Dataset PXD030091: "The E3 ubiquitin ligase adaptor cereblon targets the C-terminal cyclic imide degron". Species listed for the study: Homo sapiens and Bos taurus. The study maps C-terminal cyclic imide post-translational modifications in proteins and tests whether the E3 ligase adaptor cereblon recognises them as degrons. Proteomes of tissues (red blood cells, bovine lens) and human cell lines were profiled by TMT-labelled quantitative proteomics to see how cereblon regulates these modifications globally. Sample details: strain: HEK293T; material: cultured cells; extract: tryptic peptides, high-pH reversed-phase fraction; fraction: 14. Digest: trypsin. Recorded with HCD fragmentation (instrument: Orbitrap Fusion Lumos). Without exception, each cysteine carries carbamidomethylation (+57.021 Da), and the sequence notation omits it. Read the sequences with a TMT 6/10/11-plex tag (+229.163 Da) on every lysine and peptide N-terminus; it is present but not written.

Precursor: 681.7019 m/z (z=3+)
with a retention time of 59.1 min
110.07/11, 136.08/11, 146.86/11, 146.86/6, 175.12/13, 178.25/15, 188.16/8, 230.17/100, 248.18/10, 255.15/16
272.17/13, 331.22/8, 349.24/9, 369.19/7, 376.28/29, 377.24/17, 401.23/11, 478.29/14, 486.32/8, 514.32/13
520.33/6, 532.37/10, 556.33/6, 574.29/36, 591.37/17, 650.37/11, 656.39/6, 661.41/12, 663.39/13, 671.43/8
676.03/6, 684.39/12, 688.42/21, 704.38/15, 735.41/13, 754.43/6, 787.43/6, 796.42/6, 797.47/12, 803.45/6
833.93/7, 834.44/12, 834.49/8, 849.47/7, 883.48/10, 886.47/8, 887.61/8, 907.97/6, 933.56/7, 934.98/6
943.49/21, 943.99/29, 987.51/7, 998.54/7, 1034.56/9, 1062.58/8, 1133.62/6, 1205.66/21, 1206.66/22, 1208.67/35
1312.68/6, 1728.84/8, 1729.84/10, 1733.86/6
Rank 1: FTLYENKDSTNPR
Confidence: 99%
Mods: only the fixed ones; Molecular formula: C85[13C]8H145N21[15N]2O28; Calculated monoisotopic mass: 2042.0838 Da; Mass error: +0.0 ppm; From protein: DNA-directed RNA polymerase I subunit RPA49 (POLR1E, Q9GZS1); Protein positions: 41-53
Assigned peaks: 136.08 (imm. Y); 175.12 (y1); 230.17 (cleaved tag); 255.15 (y2-NH3); 272.17 (y2); 349.24 (a1); 369.19 (y3-NH3); 377.24 (b1); 478.29 (b2); 574.29 (y5); 591.37 (b3); 676.03 (p-NH3^3+); 735.41 (b8^2+); 754.43 (b4); 833.93 (y12^2+); 834.44 (y12^2+ iso1); 883.48 (b5); 886.47 (b11^2+)